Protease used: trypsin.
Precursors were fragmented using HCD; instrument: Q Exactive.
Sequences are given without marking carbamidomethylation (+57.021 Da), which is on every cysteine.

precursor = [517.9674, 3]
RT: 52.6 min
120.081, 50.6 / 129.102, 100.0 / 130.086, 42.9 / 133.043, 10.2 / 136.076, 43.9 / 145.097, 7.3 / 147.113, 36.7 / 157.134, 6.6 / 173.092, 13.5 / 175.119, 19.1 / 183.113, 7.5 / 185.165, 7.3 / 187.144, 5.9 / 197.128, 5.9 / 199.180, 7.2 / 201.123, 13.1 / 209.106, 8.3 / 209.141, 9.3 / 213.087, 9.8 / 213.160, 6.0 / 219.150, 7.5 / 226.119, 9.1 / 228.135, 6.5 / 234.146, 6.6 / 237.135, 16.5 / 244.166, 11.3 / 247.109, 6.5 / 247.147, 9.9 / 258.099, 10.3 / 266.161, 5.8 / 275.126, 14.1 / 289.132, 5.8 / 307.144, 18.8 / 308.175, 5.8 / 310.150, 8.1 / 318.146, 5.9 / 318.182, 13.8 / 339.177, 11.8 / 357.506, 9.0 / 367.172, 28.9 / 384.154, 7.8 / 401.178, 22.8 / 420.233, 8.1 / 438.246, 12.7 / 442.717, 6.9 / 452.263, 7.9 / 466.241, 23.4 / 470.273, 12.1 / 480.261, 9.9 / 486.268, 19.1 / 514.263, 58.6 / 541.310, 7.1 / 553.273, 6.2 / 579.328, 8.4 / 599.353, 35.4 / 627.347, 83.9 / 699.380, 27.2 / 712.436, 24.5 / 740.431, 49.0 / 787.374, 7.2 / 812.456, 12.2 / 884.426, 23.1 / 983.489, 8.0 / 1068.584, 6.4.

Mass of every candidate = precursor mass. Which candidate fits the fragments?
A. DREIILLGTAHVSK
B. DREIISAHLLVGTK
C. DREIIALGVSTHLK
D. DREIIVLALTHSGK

Choice A (DREIILLGTAHVSK). Matched b and y fragment ions: 9 for A, 4 for B, 4 for C and 4 for D.

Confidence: confident, 99%
Assigned peaks:
129.102,y1-H2O
627.347,b5
514.263,b4
740.431,b6
130.086,y1-NH3
147.113,y1
599.353,a5
367.172,int GTAH
699.380,y7
712.436,a6
401.178,b3
486.268,a4
470.273,y4
310.150,int TAH
452.263,y4-H2O
384.154,b3-NH3
541.310,y5
234.146,y2
308.175,int AHV